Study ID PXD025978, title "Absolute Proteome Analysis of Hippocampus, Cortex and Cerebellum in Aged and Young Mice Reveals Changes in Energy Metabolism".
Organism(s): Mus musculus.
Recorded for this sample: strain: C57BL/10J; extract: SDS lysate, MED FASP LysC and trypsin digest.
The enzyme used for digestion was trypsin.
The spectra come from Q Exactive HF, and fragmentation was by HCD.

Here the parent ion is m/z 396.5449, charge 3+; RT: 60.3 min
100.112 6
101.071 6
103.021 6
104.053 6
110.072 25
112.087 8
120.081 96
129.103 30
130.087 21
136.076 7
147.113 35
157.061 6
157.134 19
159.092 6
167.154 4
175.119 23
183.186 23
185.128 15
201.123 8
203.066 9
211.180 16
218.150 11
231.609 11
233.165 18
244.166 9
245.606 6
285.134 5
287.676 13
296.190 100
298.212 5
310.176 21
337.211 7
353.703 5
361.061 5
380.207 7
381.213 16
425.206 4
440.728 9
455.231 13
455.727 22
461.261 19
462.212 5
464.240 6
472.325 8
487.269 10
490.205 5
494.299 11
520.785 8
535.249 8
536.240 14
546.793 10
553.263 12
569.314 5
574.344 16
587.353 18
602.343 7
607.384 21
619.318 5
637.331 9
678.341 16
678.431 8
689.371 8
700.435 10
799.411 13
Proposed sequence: FLQSDRFFK
Match confidence: very strong
Formula: C57H82N14O14; Theoretical neutral mass: 1186.6135 Da; Precursor mass error: -0.5 ppm; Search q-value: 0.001; Protein: Glutathione S-transferase Mu 5 (Gstm5, P48774); Protein's organism: Mus musculus; Peptide ends: one end was not made by the enzyme; Order not shown by the fragments: S4-F8
Matched peaks: y1 = 147.113, y6 = 799.411, y7^2 = 464.240, y8^2 = 520.785, y1-H2O = 129.103, y1-NH3 = 130.087, y7-H2O^2 = 455.231, y7-NH3^2 = 455.727, a2 = 233.165, immonium Q = 101.071, immonium R-NH3 = 112.087, immonium F = 120.081